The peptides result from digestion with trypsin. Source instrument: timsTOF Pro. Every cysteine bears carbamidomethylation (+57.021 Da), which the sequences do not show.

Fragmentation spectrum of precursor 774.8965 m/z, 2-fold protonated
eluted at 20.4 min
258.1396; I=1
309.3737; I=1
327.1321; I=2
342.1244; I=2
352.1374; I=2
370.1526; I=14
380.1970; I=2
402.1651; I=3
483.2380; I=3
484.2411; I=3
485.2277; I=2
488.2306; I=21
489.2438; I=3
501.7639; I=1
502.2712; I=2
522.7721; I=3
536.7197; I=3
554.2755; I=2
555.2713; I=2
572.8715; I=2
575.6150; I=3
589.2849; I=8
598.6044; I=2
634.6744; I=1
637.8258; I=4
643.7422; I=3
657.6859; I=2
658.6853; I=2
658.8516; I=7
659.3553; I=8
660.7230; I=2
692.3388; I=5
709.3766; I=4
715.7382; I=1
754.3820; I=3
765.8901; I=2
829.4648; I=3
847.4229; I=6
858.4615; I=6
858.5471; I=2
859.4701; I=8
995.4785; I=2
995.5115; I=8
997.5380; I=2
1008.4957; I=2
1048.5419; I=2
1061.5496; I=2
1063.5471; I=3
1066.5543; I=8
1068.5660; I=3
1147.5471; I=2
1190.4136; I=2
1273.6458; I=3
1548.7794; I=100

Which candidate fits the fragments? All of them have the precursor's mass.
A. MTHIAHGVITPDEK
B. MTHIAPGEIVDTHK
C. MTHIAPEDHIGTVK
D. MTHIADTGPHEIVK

A fits best. Matched b and y ion counts: 13 for A, 7 for B, 7 for C and 7 for D.

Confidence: 0.99
Peak assignments: 352.1374: b3-H2O; 370.1526: b3; 483.2380: b4; 488.2306: y4; 554.2755: b5; 589.2849: y5; 658.8516: y12²⁺; 659.3553: y12²⁺+i; 709.3766: y13²⁺; 765.8901: p-H2O²⁺; 847.4229: b8; 858.4615: y8; 995.5115: y9; 1048.5419: y10-H2O; 1061.5496: b10; 1066.5543: y10; 1273.6458: b12; 1548.7794: p